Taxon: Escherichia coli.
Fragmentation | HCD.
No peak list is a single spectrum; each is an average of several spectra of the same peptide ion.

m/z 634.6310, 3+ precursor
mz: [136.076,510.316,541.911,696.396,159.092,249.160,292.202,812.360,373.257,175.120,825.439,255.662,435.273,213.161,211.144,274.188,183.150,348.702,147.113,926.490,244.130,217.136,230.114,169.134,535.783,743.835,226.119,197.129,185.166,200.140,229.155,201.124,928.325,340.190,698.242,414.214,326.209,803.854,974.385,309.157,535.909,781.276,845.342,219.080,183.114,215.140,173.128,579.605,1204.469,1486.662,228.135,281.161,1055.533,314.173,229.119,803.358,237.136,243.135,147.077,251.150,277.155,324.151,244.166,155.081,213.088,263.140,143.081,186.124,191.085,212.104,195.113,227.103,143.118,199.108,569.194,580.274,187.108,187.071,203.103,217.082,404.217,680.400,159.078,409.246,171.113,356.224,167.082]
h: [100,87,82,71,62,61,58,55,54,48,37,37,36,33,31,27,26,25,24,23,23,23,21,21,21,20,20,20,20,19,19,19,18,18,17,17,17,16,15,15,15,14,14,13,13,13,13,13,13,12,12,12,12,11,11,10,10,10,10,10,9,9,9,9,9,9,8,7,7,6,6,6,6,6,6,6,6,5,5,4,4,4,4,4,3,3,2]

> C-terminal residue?
Arginine, i.e. R.

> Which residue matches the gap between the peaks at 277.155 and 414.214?
Gap of 137.059 observed, consistent with residue mass 137.059 for histidine (H).

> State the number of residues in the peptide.
Number of residues: 15.

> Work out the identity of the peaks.
y1 (175.120), y2 (274.188), y3 (373.257), y4 (510.316), y4(2+) (255.662), y5 (696.396), y5(2+) (348.702), y6 (825.439), y7 (926.490), y8 (1055.533), y14(3+) (580.274), b2 (277.155), b3 (414.214), y5-NH3(2+) (340.190), y6-H2O(2+) (404.217), a2 (249.160), imm. Y (136.076), imm. W (159.092)

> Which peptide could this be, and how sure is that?
YLHCNLCETEWHVVR
P(correct): 0.99